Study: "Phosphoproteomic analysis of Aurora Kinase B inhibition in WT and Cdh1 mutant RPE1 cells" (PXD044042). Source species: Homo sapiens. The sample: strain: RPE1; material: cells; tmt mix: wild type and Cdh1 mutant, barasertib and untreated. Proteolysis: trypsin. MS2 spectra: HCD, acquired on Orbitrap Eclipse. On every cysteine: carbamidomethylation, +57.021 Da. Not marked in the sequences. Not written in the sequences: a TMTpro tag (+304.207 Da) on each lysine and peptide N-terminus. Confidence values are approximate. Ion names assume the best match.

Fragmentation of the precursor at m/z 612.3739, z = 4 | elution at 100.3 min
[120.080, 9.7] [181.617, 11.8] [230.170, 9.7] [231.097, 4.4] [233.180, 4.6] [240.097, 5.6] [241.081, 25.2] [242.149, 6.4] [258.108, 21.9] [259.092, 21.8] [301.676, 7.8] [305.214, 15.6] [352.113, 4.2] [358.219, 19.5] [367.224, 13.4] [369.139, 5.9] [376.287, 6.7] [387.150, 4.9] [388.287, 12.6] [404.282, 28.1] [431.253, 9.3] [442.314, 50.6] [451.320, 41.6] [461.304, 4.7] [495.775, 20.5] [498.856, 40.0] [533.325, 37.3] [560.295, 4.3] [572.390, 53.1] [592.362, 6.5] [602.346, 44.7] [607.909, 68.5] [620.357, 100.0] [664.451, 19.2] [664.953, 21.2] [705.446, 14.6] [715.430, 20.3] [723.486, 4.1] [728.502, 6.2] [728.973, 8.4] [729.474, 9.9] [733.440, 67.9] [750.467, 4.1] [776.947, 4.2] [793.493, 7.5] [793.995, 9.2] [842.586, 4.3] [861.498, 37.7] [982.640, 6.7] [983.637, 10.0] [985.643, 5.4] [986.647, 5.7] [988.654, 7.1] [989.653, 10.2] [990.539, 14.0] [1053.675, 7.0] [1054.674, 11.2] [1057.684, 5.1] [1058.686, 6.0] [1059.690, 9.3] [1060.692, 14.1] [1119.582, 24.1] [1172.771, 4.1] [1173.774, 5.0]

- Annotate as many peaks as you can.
  y1	451.320
y2^2	442.314
y3^2	498.856
y4^2	572.390
y5^2	607.909
y6^2	664.451
y7^2	728.973
y8^2	793.493
b1	404.282
b2	533.325
b3	620.357
b4	733.440
b5	861.498
b6	990.539
b7	1119.582
b3-H2O	602.346
b4-H2O	715.430
a1	376.287
a3	592.362
a4	705.446
int EE-CO	231.097
int QE-H2O	240.097
int EE-H2O	241.081
int LQ	242.149
int QE	258.108
int EE	259.092
int QEE-H2O	369.139
int QEE	387.150
immonium F	120.080
cleaved tag	305.214
y6^2 M+1	664.953
y7^2 M+1	729.474
y8^2 M+1	793.995

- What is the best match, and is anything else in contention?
  VESLQEEIAFLKK
Chance of being right: 99%
Alternative assignments: none

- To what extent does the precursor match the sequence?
  Computed m/z 612.3739, giving 0.0 ppm error.

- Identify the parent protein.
  Vimentin (VIM, P08670), residues 224 to 236.

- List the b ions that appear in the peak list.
  b1, b2, b3, b4, b5, b6 and b7.

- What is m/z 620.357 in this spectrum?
  The ion b3 accounts for m/z 620.357: the first 3 residues (VES), charge 1+.